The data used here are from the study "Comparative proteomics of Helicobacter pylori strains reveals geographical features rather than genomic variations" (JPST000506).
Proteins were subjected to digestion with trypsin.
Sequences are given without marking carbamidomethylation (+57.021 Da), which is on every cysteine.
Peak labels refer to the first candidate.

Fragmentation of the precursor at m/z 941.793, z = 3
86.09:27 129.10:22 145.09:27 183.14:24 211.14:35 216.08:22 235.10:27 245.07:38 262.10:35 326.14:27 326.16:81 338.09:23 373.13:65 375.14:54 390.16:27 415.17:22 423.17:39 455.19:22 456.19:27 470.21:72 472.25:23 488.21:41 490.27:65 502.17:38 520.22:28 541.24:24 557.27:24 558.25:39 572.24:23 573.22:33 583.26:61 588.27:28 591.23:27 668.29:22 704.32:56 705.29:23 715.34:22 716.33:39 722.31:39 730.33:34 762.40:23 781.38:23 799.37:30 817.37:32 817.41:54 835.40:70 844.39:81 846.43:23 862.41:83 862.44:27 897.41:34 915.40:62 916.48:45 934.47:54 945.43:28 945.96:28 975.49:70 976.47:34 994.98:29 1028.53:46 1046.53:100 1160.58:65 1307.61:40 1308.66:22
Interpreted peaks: 862.41 is y7 | 975.49 is y8 | 1046.53 is y9 | 1160.58 is y10 | 994.98 is y17++ | 835.40 is b8 | 934.47 is b9 | 588.27 is y5-NH3 | 716.33 is y6-NH3 | 844.39 is y7-H2O | 1028.53 is y9-H2O | 470.21 is b5-H2O | 704.32 is b7-H2O | 817.41 is b8-H2O | 916.48 is b9-H2O | 373.13 is int DEQ | 730.33 is int PIDEQF
Top candidate: TASDIYALVPIDEQFNAIEQDEITK 60%; alternatively none of these 40%
Measured neutral mass: 2822.357 Da